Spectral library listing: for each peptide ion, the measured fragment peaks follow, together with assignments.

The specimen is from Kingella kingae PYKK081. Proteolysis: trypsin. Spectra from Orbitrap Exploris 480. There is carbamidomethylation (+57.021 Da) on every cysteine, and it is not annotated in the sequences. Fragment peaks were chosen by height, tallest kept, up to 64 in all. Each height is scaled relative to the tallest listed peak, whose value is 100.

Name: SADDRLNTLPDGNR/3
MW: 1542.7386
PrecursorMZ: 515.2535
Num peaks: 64
129.102 8
130.087 5
131.082 27 a2
136.075 2
147.113 8
158.092 3 y1-NH3
159.077 11 b2
159.092 5
170.061 4
171.077 3
171.113 3
172.072 3 GN internal
175.119 10 y1
187.144 12
199.143 3
213.087 4 PD internal
217.082 4
228.310 6
228.341 13
248.160 4
255.110 2
272.137 4 y2-NH3
303.146 3
311.144 3
329.156 2 y3-NH3
345.216 13
346.182 42 y3
401.196 2
425.675 4
438.721 2
444.181 3 y4-NH3
461.207 15 y4
470.219 5
479.753 3
487.245 35
487.685 5
498.219 5
541.241 7 y5-NH3
545.230 3 b5
558.263 100 y5
558.371 4
578.319 2 y10²⁺
582.302 3
614.295 5
629.377 5
631.315 3
635.834 3 y11²⁺
652.342 3
658.316 2 b6
671.345 3 y6
697.325 9
711.286 2
715.340 3
730.334 2
772.359 9 b7
773.348 3
804.330 3
829.389 10
845.411 18 a8
855.398 19 b8-H2O
873.407 24 b8
886.424 4 y8
958.514 3
1385.682 13 y12
Confidence in the match: confident

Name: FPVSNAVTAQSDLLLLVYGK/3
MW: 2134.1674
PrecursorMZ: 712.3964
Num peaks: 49
120.081 15 imm(F)
129.102 14 y1-H2O
136.076 8 imm(Y)
141.126 8
141.651 9
145.097 12 TA-CO internal
147.113 14 y1
170.872 8
173.092 12 TA internal
186.089 9 NA internal
186.124 10 y2-H2O
199.108 9
199.180 13 LL-CO internal
200.104 23 AQ internal
204.135 47 y2
227.177 18 LL internal
228.322 100
245.129 10 b2
301.152 14 VSN internal
313.115 10
316.151 9 SDL internal
367.198 96 y3
377.218 9
399.712 15
435.229 24
441.190 11
466.267 46 y4
469.240 13 PVSNA internal
486.192 10
503.202 11
542.312 9
579.348 36 y5
588.313 12 a6
600.787 12
616.310 47 b6
653.337 10
669.367 11
692.432 71 y6
695.370 13
698.345 11 b7-NH3
715.372 38 b7
798.416 40 b8-H2O
805.517 38 y7
816.425 41 b8
850.420 9
869.440 12 b9-H2O
887.454 11 b9
1120.657 17 y10
1217.580 48 b12
Confidence in the match: confident

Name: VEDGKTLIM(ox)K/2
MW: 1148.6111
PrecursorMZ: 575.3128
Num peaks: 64
129.102 53 y1-H2O
130.086 16 y1-NH3
147.113 30 y1
183.113 6
186.124 11 GK internal
201.124 100 a2
212.139 6
215.139 5 TL internal
229.119 51 b2
230.150 19 y2-CH4SO
245.076 4 ED internal
276.138 6 y2-H2O
283.141 6
288.156 10
294.148 42 y2
301.151 6 DGK internal
328.224 5 TLI internal
343.235 7 y3-CH4SO
344.148 16 b3
371.745 4
402.202 4 DGKT internal
407.233 15 y3
456.320 7 y4-CH4SO
475.255 4
497.275 5
513.339 4
515.284 12
520.317 9 y4
529.260 6 b5
557.378 12
600.373 4
610.355 6
621.365 31 y5
626.316 7
628.367 21
630.309 8 b6
644.325 6
685.465 4 y6-CH4SO
711.404 13
725.382 7 b7-H2O
729.410 4
739.398 8
742.484 16 y7-CH4SO
743.372 10
749.458 5 y6
757.409 9
775.406 7
806.482 39 y7
828.487 4 a8
839.494 5
840.457 7
856.479 12 b8
857.510 84 y8-CH4SO
903.500 5 y8-H2O
904.469 6
921.509 100 y8
939.518 6 b9-CH4SO
968.542 34
986.552 45 y9-CH4SO
1032.542 43 y9-H2O
1050.551 64 y9
1067.611 7
1085.622 54
1149.620 83 parent
Confidence in the match: confident

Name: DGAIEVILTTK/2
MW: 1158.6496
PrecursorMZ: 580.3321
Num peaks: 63
129.102 10 y1-H2O
130.086 6 y1-NH3
144.102 3
145.062 12 a2
147.113 12 y1
157.134 12 AI-CO internal
159.113 9
169.098 5
173.056 99 b2
185.128 5 AI internal
185.165 4 VI-CO internal
187.071 4
187.108 10
187.145 3 LT-CO internal
189.088 5
189.160 6
199.071 19
199.181 4
201.125 4 EV-CO internal
213.161 4 VI internal
215.139 11 LT internal
216.098 10 a3
217.083 6
228.328 48
229.119 11 EV internal
230.149 4 y2-H2O
243.134 12 IE internal
244.093 100 b3
248.161 18 y2
274.104 6
296.198 3
299.142 4
324.193 7 IEV-H2O internal
329.184 6 a4
342.203 22 IEV internal
349.208 41 y3
357.176 7 b4
369.181 4
402.272 4
411.034 3
427.296 4
444.283 4 y4-H2O
455.285 8 IEVI internal
462.293 28 y4
473.313 9
556.340 5
556.452 3
575.377 31 y5
586.393 5
587.390 5
631.376 3
639.381 3
673.428 10
674.440 64 y6
785.479 16 y7-H2O
787.508 6
803.487 95 y7
843.533 5
844.531 24
916.572 29 y8
973.578 20
1060.616 16
1061.606 6
Confidence in the match: confident